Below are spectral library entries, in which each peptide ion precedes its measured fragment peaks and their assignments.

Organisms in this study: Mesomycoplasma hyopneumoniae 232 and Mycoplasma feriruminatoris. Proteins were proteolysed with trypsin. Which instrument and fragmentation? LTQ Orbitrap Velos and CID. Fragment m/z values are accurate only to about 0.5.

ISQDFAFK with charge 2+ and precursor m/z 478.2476
(173.04,12) "a2";
(201.03,19) "b2";
(234.17,3);
(235.10,5);
(263.10,6);
(294.15,10) "y2";
(311.24,2) "b3-H2O";
(364.22,4);
(365.20,8) "y3";
(369.36,16) "y6-H2O 2+";
(377.20,3);
(378.29,20) "y6 2+";
(389.13,12);
(404.30,8);
(413.44,3);
(418.26,3);
(421.58,12) "y7 2+";
(422.22,8);
(425.42,3);
(426.71,12);
(442.47,3);
(444.22,5) "b4";
(445.18,2);
(446.77,3);
(447.54,3);
(448.27,3);
(449.24,2);
(450.37,6);
(452.38,2);
(453.03,3);
(509.00,8);
(512.34,11) "y4";
(513.33,5) "y4 13C";
(580.36,3);
(584.49,3);
(589.07,9);
(590.43,42);
(591.39,3);
(597.32,4);
(604.12,3);
(616.86,3);
(627.31,31) "y5";
(628.29,10) "y5 13C";
(630.46,3);
(639.99,37);
(644.39,2) "b6-H2O";
(659.54,7);
(660.43,4);
(662.40,3) "b6";
(681.21,4);
(710.47,2);
(738.33,8) "y6-NH3";
(739.44,2) "y6-NH3 13C";
(755.36,100) "y6";
(756.37,37) "y6 13C";
(791.42,3) "b7-H2O";
(809.44,4) "b7";
(824.39,10) "y7-H2O";
(825.44,9);
(826.52,2);
(842.39,76) "y7";
(843.36,31) "y7 13C";
(852.39,14);
(853.40,10)
Match probability: 0.99

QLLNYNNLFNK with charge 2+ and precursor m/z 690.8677
(214.19,6) "a2";
(224.21,10) "b2-H2O";
(226.14,6);
(228.10,8);
(242.06,12) "b2";
(261.15,18) "y2";
(337.34,6) "b3-H2O";
(338.23,12) "b3-NH3";
(355.27,18) "b3";
(407.32,6);
(408.27,46) "y3";
(409.26,9) "y3 13C";
(424.25,6);
(451.38,16) "b4-H2O";
(452.31,12);
(504.31,8) "y4-NH3";
(521.34,32) "y4";
(522.42,7) "y4 13C";
(561.75,13);
(570.40,20) "y9 2+";
(587.38,7);
(603.18,7);
(614.28,11) "b5-H2O";
(615.34,59) "b5-NH3";
(616.31,17) "b5-NH3 13C";
(619.52,7);
(635.40,35) "y5";
(636.41,11) "y5 13C";
(655.70,8);
(656.60,11);
(664.68,10);
(728.44,7) "b6-H2O";
(729.39,8) "b6-NH3";
(732.39,12) "y6-NH3";
(749.46,100) "y6";
(750.43,24) "y6 13C";
(826.38,9);
(842.61,17);
(843.59,20);
(845.43,7);
(895.63,6);
(912.51,80) "y7";
(913.57,34) "y7 13C";
(938.61,7);
(939.50,16);
(940.58,7);
(955.57,37) "b8-H2O";
(956.55,57) "b8-NH3";
(957.54,25) "b8-NH3 13C";
(973.63,7) "b8";
(1009.70,11);
(1026.56,78) "y8";
(1027.57,40) "y8 13C";
(1085.76,7);
(1102.65,32) "b9-H2O";
(1103.64,27);
(1104.70,7);
(1139.68,80) "y9";
(1140.72,37) "y9 13C";
(1216.79,13);
(1217.67,20) "b10-NH3";
(1218.66,9) "b10-NH3 13C";
(1234.60,8) "b10";
(1235.71,8)
Match probability: 0.99

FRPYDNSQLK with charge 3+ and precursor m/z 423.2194
(147.06,13) "y1";
(225.07,6);
(242.13,17) "y2-H2O";
(260.35,22) "y2";
(268.70,65);
(282.72,6) "b4 2+";
(286.29,18);
(287.13,44);
(288.18,6);
(295.23,10) "y5 2+";
(304.17,59) "b2";
(305.10,8);
(326.31,9);
(340.27,100) "b5 2+";
(343.98,12);
(352.74,9) "y6 2+";
(361.24,11);
(370.28,8) "y3-H2O";
(371.22,14) "y3-NH3";
(374.95,12);
(376.15,31);
(388.33,40) "y3";
(389.30,8) "y3 13C";
(393.36,7);
(396.27,22);
(397.24,47) "b6 2+";
(431.95,15);
(440.72,26) "b7 2+";
(447.73,7);
(456.73,11);
(465.26,27);
(474.06,50);
(475.17,73) "y4";
(476.25,12) "y4 13C";
(482.91,37) "y8 2+";
(486.53,6);
(487.44,11);
(490.25,11);
(495.65,9);
(496.38,14);
(504.89,12) "b8 2+";
(510.80,19);
(543.38,28);
(544.32,7);
(552.13,24);
(552.98,29);
(560.74,9) "y9 2+";
(561.46,23) "b9 2+";
(564.31,20) "b4";
(565.36,7) "b4 13C";
(571.28,12);
(572.31,18);
(589.33,43) "y5";
(590.30,10) "y5 13C";
(603.36,60);
(604.38,17);
(678.35,7);
(679.39,23) "b5";
(680.32,6) "b5 13C";
(687.33,16);
(704.44,7) "y6";
(714.44,10);
(731.50,15);
(793.42,6) "b6"
Match probability: 0.99

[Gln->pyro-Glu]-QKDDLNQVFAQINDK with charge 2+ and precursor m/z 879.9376
(634.25,17);
(651.08,21);
(652.28,11);
(688.35,38) "y6";
(689.39,12) "y6 13C";
(715.22,12);
(721.81,12);
(749.55,11);
(760.42,13) "y13 2+";
(764.29,15);
(772.27,11);
(773.14,15);
(779.26,16);
(780.29,19);
(794.02,11);
(798.29,12);
(802.66,11);
(805.31,18);
(808.32,14) "b7-NH3";
(814.54,15);
(818.75,20);
(820.56,11);
(821.56,18);
(822.63,16);
(823.47,12);
(829.34,38);
(830.38,19);
(832.37,16);
(834.46,15);
(835.40,100) "y7";
(836.44,42) "y7 13C";
(838.84,13);
(840.13,20);
(843.27,11);
(844.37,24);
(845.37,11);
(847.45,15);
(848.61,16);
(849.38,18);
(852.43,15);
(907.38,11) "b8-NH3";
(917.48,11) "y8-NH3";
(924.57,11);
(934.45,38) "y8";
(935.44,13) "y8 13C";
(944.50,27);
(945.40,13);
(1010.15,15);
(1020.37,15);
(1029.41,11);
(1037.11,12);
(1054.66,15);
(1062.47,28) "y9";
(1091.42,13);
(1107.48,59);
(1108.46,39);
(1109.45,12);
(1169.55,10);
(1176.63,39) "y10";
(1177.53,19) "y10 13C";
(1220.35,15);
(1290.02,15);
(1334.52,11);
(1464.66,12)
Match probability: 0.99

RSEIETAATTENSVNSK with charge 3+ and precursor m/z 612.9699
(348.26,9) "y3";
(349.73,7);
(385.26,17);
(394.28,6) "b7 2+";
(429.85,11) "b8 2+";
(431.06,5);
(447.34,8) "y4";
(453.93,4);
(463.55,5);
(471.40,10) "b9-H2O 2+";
(472.39,21);
(480.29,15) "b9 2+";
(481.35,6);
(486.41,10) "b4";
(490.45,8) "y9 2+";
(499.08,8);
(507.97,15);
(512.89,24);
(516.86,16);
(521.89,38) "b10-H2O 2+";
(528.94,6);
(534.36,12) "y5";
(552.46,7);
(555.49,4);
(560.91,100) "y11 2+";
(561.85,7);
(577.42,16);
(579.63,6);
(580.50,7);
(586.40,18) "b11-H2O 2+";
(615.39,10) "b5";
(631.37,6) "y6-NH3";
(643.44,6);
(648.38,28) "y6";
(649.42,6) "y6 13C";
(652.56,5) "b12 2+";
(677.79,4);
(686.78,5);
(687.43,5);
(696.06,16) "b13 2+";
(698.39,10) "b6-H2O";
(716.38,12) "b6";
(727.62,12);
(736.54,13) "b14-H2O 2+";
(745.61,12) "b14 2+";
(759.39,5);
(760.39,6) "y7-NH3";
(777.43,27) "y7";
(778.38,6) "y7 13C";
(787.43,27) "b7";
(788.40,10) "b7 13C";
(792.08,14);
(793.09,10);
(793.98,4);
(802.58,17) "b15 2+";
(841.07,4) "y16 2+";
(858.47,25) "b8";
(859.45,8) "b8 13C";
(869.12,4);
(878.46,14) "y8";
(943.50,7);
(959.51,5) "b9";
(979.52,10) "y9";
(1032.53,6)
Match probability: 0.99